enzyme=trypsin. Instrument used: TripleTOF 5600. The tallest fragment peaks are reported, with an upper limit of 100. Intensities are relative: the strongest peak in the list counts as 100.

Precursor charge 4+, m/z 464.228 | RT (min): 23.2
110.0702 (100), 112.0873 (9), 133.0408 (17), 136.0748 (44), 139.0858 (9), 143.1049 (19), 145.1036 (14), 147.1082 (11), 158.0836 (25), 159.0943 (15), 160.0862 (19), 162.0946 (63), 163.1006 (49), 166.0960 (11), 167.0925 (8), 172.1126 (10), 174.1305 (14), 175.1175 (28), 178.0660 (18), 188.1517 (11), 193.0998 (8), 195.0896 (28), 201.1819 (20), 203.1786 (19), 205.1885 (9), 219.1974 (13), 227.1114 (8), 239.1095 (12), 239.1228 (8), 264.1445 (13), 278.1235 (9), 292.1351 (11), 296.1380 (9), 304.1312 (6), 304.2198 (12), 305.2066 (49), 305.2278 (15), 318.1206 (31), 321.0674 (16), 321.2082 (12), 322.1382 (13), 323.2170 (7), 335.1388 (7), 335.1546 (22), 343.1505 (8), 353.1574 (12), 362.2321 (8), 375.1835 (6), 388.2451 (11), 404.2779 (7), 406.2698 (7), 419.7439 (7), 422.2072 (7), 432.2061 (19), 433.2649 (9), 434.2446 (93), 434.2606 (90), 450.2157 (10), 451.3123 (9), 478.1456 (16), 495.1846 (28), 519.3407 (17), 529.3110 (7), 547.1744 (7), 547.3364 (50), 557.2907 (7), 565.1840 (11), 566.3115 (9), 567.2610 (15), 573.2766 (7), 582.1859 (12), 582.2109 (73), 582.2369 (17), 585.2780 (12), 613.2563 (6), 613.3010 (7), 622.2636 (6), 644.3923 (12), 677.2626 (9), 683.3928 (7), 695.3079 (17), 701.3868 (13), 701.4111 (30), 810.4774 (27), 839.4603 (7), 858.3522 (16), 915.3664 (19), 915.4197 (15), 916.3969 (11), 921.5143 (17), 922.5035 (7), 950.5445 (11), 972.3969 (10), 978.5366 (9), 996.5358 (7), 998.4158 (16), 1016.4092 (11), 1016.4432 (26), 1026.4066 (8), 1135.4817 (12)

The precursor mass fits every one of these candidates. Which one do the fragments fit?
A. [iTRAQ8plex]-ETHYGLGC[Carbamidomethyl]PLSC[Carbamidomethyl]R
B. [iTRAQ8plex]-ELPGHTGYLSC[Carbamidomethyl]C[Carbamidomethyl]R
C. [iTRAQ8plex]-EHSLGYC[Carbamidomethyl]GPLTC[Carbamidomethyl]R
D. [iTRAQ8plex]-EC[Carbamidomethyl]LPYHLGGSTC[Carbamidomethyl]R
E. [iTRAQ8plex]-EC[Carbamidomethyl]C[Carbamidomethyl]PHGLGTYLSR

Candidate B.

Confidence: 99%
Peak annotations: imm H 110.0702, b1 434.2606, y4 582.2109, b2 547.3364, imm Y 136.0748, y2-NH3 318.1206, b4 701.4111, y3 495.1846, y1 175.1175, y8 1016.4432, y2 335.1546, y7 915.3664, b6-H2O 921.5143, a2 519.3407, y5 695.3079, y3-NH3 478.1456, y8-H2O 998.4158, y6 858.3522, internal-TGY 322.1382, internal-GHTG 353.1574, b3 644.3923, y9-H2O 1135.4817, y4-NH3 565.1840, imm R-NH3 112.0873, b7-H2O 978.5366, b7 996.5358, b5++ 419.7439, b4-H2O 683.3928, internal-TGY-H2O 304.1312